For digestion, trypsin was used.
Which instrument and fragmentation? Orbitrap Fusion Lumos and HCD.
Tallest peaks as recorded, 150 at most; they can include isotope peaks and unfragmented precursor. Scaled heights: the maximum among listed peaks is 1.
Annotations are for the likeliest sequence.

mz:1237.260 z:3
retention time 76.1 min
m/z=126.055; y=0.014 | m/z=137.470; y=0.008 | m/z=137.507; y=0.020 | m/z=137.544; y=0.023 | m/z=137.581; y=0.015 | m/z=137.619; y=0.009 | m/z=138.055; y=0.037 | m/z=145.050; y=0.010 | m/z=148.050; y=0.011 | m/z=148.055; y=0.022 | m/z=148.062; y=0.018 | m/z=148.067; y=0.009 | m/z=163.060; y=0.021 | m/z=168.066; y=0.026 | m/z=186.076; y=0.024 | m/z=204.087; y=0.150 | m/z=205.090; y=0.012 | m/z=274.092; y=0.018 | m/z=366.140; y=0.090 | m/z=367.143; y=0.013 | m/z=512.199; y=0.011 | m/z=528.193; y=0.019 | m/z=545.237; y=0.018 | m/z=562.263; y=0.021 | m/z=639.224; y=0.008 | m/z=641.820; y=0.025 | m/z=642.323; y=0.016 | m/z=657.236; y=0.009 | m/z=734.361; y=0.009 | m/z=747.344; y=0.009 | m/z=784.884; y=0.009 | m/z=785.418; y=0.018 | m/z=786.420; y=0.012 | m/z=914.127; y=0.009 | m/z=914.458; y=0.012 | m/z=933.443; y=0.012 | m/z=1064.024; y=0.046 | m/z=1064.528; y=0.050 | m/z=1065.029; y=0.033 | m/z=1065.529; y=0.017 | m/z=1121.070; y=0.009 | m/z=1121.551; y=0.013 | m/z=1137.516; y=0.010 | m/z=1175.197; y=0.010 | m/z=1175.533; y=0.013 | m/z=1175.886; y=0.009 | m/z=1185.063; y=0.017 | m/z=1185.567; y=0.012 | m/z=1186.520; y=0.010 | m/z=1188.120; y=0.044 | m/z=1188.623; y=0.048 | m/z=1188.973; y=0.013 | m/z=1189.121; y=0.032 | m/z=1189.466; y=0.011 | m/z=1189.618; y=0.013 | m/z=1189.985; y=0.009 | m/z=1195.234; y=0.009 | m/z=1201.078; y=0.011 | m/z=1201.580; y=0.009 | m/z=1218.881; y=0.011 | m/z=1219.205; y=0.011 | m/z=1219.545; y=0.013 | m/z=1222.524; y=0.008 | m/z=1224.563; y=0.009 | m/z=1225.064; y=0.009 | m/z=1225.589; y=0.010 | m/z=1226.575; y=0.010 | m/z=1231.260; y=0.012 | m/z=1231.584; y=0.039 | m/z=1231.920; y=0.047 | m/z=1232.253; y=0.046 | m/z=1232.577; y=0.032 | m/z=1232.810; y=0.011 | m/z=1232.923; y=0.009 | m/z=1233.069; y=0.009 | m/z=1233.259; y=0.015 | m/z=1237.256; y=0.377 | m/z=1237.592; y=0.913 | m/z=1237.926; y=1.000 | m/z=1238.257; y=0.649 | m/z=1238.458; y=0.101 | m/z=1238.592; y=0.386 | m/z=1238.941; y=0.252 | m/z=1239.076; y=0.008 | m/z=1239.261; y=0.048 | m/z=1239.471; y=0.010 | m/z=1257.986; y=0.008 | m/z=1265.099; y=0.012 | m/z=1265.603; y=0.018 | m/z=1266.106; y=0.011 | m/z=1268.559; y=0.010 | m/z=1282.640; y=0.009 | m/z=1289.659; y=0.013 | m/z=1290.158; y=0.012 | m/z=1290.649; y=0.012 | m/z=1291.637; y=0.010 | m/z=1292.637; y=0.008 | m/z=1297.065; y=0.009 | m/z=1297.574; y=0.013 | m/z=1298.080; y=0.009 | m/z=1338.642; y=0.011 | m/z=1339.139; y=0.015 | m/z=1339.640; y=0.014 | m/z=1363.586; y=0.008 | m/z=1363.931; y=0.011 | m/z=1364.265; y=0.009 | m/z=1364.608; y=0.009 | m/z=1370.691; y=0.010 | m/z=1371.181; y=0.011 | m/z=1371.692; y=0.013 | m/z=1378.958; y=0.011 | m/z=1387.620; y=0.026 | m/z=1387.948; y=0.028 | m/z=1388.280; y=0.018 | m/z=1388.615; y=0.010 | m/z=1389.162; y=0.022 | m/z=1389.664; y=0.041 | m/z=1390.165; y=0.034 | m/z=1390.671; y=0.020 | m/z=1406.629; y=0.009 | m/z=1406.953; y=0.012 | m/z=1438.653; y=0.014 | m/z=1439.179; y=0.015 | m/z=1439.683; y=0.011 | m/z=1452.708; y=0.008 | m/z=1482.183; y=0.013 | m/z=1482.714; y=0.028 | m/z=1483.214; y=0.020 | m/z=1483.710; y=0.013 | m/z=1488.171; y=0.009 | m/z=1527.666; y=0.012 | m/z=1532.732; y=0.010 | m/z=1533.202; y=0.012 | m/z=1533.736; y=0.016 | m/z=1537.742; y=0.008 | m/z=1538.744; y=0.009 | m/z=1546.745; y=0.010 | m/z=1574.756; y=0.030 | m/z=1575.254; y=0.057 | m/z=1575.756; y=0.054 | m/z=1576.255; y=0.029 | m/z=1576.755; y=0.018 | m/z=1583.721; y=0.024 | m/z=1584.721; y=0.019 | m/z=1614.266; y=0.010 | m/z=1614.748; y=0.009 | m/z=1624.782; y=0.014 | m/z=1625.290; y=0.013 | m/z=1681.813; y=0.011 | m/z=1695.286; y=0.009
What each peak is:
1282.640,y11
641.820,y11(2+)
734.361,y13(2+)
784.884,y14(2+)
1064.024,y19(2+)
1265.099,y22(2+)
1338.642,y23(2+)
1389.162,y24(2+)
1574.756,y28(2+)
562.263,b6
747.344,b8
933.443,b10
1583.721,b15
1537.742,y27-17(2+)
545.237,b6-17
1231.260,p-18(3+)
1231.584,p-17(3+)
1237.256,p(3+)
642.323,y11(2+) 13C
1064.528,y19(2+) 13C
1065.029,y19(2+) 13C2
1065.529,y19(2+) 13C3
1231.920,p-17(3+) 13C
1232.253,p-17(3+) 13C2
1232.577,p-17(3+) 13C3
1237.592,p(3+) 13C
1237.926,p(3+) 13C2
1238.257,p(3+) 13C3
1265.603,y22(2+) 13C
1266.106,y22(2+) 13C2
1339.139,y23(2+) 13C
1339.640,y23(2+) 13C2
1389.664,y24(2+) 13C
1390.165,y24(2+) 13C2
1390.671,y24(2+) 13C3
1575.254,y28(2+) 13C
1575.756,y28(2+) 13C2
1576.255,y28(2+) 13C3
1584.721,b15 13C
Proposed sequence: GAGYNVGQSVTFEC[Carbamidomethyl]LPGYQLTGQPVLTC[Carbamidomethyl]QHGTNR
Match confidence: very likely, 90%
Formula: C159H245N47O52S2
Explained intensity: 61%
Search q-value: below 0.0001
From protein: CUB and Sushi multiple domains 2 (Csmd2, V9GX34)
Protein positions: 2139-2172
Organism: Mus musculus
Residues whose order the peaks leave open: G1-V6, G7-Q8, S9-V10, E13-L15, P16-L20, G22-Q23, P24-R34